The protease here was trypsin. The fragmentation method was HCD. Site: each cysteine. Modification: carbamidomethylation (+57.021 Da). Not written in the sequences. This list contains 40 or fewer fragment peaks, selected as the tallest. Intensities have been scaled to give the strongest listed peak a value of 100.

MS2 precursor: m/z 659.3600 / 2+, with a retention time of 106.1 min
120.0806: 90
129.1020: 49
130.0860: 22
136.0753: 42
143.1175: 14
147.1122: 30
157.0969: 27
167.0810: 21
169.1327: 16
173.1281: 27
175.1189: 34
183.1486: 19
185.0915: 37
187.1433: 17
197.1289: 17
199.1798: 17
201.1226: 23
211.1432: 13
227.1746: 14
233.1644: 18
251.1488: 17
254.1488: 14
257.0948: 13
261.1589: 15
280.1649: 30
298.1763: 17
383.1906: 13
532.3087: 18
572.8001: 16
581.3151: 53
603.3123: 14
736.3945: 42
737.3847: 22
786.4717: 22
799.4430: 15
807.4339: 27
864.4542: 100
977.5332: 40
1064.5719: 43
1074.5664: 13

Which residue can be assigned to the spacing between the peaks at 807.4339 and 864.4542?
Gap of 57.0203 observed, consistent with residue mass 57.0215 for glycine (G).

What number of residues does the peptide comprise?
It contains 13 residues.

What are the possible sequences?
[Carbamyl]-LPSLGAGFSQGLK, probability 0.99

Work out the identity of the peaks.
120.0806: immonium F, 129.1020: a1, 130.0860: y1-NH3, 147.1122: y1, 157.0969: b1, 167.0810: internal PS-H2O, 173.1281: internal SL-CO, 185.0915: internal PS, 201.1226: internal SL, 254.1488: b2, 280.1649: internal PSL-H2O, 298.1763: internal PSL, 532.3087: y5, 572.8001: y12-NH3++, 581.3151: y12++, 736.3945: y7, 807.4339: y8, 864.4542: y9, 977.5332: y10, 1064.5719: y11

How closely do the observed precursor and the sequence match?
A theoretical m/z of 659.3617 puts the error at -2.6 ppm.

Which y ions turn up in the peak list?
y1, y5, y7, y8, y9, y10, y11 and y12.

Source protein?
Proline-, glutamic acid- and leucine-rich protein 1 (PELP1, Q8IZL8), residues 243 to 255.